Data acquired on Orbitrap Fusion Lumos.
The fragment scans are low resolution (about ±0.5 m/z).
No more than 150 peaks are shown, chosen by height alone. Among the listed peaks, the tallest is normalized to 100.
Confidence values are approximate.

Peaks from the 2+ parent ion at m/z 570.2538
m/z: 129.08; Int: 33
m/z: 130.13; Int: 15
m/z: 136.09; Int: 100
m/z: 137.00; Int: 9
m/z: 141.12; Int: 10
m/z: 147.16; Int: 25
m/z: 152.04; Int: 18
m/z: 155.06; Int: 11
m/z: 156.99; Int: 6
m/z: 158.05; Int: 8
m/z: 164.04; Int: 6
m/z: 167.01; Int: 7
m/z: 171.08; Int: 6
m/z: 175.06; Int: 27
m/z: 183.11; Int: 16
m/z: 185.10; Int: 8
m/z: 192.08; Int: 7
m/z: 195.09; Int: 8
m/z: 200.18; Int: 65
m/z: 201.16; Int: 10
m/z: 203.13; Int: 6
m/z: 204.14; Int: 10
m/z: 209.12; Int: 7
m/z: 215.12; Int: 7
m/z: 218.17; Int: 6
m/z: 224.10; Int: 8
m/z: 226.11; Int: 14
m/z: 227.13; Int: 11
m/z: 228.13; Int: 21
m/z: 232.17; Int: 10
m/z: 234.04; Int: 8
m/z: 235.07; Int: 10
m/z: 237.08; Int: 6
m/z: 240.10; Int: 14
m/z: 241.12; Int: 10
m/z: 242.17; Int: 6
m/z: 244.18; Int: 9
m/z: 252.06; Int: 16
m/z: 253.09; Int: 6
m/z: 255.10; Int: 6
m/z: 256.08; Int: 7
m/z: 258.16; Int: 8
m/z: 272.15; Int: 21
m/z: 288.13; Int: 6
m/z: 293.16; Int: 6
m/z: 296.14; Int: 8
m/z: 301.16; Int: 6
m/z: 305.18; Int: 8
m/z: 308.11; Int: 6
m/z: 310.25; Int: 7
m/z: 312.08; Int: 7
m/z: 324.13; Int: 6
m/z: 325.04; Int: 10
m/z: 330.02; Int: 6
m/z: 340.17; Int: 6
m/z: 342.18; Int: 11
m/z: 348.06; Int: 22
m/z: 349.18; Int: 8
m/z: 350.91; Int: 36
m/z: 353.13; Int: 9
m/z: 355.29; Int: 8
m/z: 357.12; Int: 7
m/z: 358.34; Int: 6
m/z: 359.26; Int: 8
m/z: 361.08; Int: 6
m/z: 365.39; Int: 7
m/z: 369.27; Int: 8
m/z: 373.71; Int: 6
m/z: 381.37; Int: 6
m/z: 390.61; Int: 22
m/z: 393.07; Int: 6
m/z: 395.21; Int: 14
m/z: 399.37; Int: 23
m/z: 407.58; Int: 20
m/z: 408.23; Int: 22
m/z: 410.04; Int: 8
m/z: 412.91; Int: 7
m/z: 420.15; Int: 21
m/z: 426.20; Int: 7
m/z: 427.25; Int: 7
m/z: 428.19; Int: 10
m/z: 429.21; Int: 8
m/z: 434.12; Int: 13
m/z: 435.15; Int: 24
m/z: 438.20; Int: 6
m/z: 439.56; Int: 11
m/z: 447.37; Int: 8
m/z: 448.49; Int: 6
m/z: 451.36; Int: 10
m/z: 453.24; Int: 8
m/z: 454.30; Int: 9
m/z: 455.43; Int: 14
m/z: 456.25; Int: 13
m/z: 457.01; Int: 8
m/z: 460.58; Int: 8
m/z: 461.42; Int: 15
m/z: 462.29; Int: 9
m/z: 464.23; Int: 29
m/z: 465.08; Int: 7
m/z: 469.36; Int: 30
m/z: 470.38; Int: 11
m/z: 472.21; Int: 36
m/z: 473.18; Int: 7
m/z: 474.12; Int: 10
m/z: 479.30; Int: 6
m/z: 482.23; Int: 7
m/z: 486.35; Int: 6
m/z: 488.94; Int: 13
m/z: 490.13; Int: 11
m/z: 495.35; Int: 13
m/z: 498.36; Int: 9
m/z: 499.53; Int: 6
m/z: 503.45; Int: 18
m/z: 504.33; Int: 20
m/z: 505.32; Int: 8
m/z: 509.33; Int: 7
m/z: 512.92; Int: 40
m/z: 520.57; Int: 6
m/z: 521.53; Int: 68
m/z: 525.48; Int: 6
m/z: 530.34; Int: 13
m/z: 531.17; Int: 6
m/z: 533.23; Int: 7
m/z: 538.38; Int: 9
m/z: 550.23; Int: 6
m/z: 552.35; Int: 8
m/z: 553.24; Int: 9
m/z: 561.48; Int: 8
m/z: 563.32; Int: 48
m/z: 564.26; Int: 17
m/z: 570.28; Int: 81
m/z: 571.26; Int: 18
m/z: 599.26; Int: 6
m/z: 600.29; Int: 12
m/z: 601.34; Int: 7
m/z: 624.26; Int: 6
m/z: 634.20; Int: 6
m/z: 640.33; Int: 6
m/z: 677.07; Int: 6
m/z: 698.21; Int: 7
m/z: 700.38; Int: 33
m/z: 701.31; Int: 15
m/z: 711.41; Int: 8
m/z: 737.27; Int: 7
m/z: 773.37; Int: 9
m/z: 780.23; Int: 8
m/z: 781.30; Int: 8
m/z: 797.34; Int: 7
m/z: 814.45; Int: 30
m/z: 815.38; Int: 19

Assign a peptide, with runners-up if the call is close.
KVPT(ph)AGEDDK (0.95)

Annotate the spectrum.
147.16 is y1, 563.32 is y5, 228.13 is b2, 129.08 is y1-H2O, 797.34 is y7-H2O, 814.45 is y8-H3PO4, 479.30 is b5-H3PO4, 200.18 is a2, 408.23 is b4-H3PO4 or y7^2+, 521.53 is precursor-H3PO4^2+, 564.26 is y5 iso1

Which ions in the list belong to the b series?
b2.

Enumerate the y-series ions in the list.
y1 and y5.